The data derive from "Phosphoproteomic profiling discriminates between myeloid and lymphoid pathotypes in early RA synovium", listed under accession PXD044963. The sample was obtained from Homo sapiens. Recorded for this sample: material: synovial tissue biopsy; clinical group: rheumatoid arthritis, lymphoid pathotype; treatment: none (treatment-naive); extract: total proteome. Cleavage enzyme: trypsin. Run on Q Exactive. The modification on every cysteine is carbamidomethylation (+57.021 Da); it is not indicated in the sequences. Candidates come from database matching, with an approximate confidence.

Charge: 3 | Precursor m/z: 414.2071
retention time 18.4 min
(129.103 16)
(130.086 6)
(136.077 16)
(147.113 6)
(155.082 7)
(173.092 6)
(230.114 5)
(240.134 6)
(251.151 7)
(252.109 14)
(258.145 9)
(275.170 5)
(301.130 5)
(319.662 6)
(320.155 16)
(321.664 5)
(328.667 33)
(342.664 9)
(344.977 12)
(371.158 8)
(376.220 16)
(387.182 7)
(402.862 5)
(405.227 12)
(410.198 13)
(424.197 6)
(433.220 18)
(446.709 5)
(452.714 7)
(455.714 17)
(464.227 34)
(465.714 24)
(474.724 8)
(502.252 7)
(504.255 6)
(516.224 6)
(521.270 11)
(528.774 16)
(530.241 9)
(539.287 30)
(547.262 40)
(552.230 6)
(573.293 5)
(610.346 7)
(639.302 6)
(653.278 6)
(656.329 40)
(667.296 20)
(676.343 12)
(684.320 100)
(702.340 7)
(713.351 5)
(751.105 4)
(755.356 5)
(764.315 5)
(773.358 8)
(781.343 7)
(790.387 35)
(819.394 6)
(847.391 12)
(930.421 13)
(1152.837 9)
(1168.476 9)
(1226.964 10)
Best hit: EALHNHYTQK
Confidence: 99%
Chemical formula: C54H81N17O17 | Calculated monoisotopic mass: 1239.5996 Da | Mass error: -0.1 ppm | Explained intensity: 59% | Backbone bonds with an ion: 7 of 9 | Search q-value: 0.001 | Observed mass: 1239.599 Da | Residues whose order the peaks leave open: E1-L3
Peak identities:
| m/z | ion |
|---|---|
| 147.113 | y1+ |
| 275.170 | y2+ |
| 376.220 | y3+ |
| 539.287 | y4+ |
| 676.343 | y5+ |
| 790.387 | y6+ |
| 464.227 | y7++ |
| 702.340 | b6+ |
| 129.103 | y1-H2O+ |
| 130.086 | y1-NH3+ |
| 258.145 | y2-NH3+ |
| 521.270 | y4-H2O+ |
| 773.358 | y6-NH3+ |
| 387.182 | y6-NH3++ |
| 455.714 | y7-NH3++ |
| 433.220 | b4-H2O+ |
| 547.262 | b5-H2O+ |
| 684.320 | b6-H2O+ |
| 342.664 | b6-H2O++ |
| 847.391 | b7-H2O+ |
| 424.197 | b7-H2O++ |
| 474.724 | b8-H2O++ |
| 173.092 | a2+ |
| 230.114 | int(TQ) |
| 251.151 | int(LH) |
| 252.109 | int(HN) |
| 301.130 | int(HY) |
| 502.252 | int(LHNH) |
| 516.224 | int(NHYT) |
| 530.241 | int(HYTQ) |
| 552.230 | int(HNHY) |
| 136.077 | Imm-Y |